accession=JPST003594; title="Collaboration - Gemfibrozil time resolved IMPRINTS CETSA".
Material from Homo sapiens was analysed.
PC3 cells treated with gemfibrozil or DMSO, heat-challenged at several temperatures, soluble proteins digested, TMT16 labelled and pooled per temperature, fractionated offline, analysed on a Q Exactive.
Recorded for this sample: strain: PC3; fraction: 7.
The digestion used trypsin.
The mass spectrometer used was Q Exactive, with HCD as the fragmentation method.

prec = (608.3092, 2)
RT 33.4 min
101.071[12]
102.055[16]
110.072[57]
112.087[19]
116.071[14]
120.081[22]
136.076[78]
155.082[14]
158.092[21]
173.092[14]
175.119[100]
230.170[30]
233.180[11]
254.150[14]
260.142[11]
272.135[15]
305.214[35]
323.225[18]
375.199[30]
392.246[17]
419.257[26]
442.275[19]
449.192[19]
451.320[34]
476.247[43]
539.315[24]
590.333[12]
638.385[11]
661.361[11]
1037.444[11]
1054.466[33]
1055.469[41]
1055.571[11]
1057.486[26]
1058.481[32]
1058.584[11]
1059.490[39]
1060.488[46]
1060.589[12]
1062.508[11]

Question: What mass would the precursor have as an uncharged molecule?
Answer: A neutral mass of 1214.604 Da follows from (m/z − 1.00728) × 2.

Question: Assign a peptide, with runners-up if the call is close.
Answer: (+304.21)-SFVEC(+57.02)NR
Confidence: 95%
Alternative assignments: none

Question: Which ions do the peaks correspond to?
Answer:
102.055 Imm-E
112.087 Imm-R-NH3
120.081 Imm-F
158.092 y1-NH3+
175.119 y1+
272.135 y2-NH3+
305.214 tag ion
392.246 b1+
449.192 y3+
539.315 b2+
638.385 b3+

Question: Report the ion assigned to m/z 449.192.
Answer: m/z 449.192 = y3+; the last 3 residues (CNR), charge 1+.

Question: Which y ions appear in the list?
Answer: y1 and y3.

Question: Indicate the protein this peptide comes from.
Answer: E3 ubiquitin-protein ligase ARIH1 (ARIH1, Q9Y4X5), residues 265 to 271.

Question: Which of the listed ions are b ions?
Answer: b1, b2 and b3.